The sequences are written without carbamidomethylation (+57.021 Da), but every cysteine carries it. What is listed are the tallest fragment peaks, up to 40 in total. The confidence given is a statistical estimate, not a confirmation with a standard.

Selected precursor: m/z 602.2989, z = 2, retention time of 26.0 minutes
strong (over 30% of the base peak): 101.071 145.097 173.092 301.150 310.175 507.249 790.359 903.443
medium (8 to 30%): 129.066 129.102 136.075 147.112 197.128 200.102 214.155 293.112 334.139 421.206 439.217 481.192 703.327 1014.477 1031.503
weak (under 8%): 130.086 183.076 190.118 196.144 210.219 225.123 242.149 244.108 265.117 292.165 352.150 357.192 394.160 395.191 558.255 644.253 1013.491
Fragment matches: y1 +K (147.11); y2 +Y (310.18); y3 +E (439.22); y5 +TY (703.33); y6 +S (790.36); y7 +I (903.44); y8 +Q (1031.50); b2 +TA (173.09); b3 +Q (301.15); y1-H2O (129.10); y1-NH3 (130.09); y2-H2O (292.17); y3-H2O (421.21); y8-H2O (1013.49); y8-NH3 (1014.48); y8-H2O^2 (507.25); a2 (145.10); internal AQ (200.10); internal QI-CO (214.16); internal QI (242.15); internal TY (265.12); internal YE (293.11); internal STY-H2O (334.14); internal STY (352.15); internal TYE (394.16); internal STYE (481.19); Q immonium (101.07); Y immonium (136.08)
Call: TAQISTYEYK, confident
Molecular formula: C54H82N12O19 | Monoisotopic mass: 1202.5819 Da | Matched intensity: 91%

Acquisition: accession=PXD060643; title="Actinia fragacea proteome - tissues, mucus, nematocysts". Organism: Actinia fragacea. Experimental condition: extract: SDT buffer protein extract, trypsin digest. Digested with trypsin. MS instrument: Q Exactive HF.